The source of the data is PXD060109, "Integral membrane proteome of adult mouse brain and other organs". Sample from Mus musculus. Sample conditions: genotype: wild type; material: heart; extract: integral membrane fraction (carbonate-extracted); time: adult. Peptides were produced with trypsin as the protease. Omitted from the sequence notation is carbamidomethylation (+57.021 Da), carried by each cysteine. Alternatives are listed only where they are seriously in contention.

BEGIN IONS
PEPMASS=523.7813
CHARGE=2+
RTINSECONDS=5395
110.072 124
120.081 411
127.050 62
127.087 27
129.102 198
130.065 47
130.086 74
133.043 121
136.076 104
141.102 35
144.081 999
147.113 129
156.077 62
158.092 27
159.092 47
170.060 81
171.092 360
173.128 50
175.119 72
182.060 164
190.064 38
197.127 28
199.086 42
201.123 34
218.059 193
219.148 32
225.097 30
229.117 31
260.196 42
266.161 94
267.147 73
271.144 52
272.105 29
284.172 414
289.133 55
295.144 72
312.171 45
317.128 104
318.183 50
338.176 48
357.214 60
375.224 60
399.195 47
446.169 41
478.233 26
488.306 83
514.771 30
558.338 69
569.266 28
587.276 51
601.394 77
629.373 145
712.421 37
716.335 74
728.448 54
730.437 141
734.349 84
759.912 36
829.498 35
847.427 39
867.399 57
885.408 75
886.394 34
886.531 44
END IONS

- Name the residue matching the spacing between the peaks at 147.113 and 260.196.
  Observed difference: 113.083. Matching residue: leucine or isoleucine (L/I). Residue mass: 113.084.

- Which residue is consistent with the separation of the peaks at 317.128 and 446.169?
  Here the gap is 129.041, a match for glutamate (E) with its residue mass of 129.043.

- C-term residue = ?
  Lysine, K.

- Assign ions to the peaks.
  147.113 -> y1 | 260.196 -> y2 | 375.224 -> y3 | 488.306 -> y4 | 601.394 -> y5 | 730.437 -> y6 | 829.498 -> y7 | 886.531 -> y8 | 218.059 -> b2 | 317.128 -> b3 | 446.169 -> b4 | 129.102 -> y1-H2O | 130.086 -> y1-NH3 | 357.214 -> y3-H2O | 712.421 -> y6-H2O | 133.043 -> a1 | 190.064 -> a2 | 289.133 -> a3 | 514.771 -> precursor-H2O++

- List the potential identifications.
  1. CGVEIIS(+27.99)LK: good, 90%

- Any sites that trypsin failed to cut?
  No missed sites.

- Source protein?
  Long-chain-fatty-acid--CoA ligase 1 (Acsl1, P41216), residues 242 to 250.

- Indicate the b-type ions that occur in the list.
  b2, b3 and b4.

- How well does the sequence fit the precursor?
  Compared with the calculated m/z (523.7812), the error amounts to +0.3 ppm.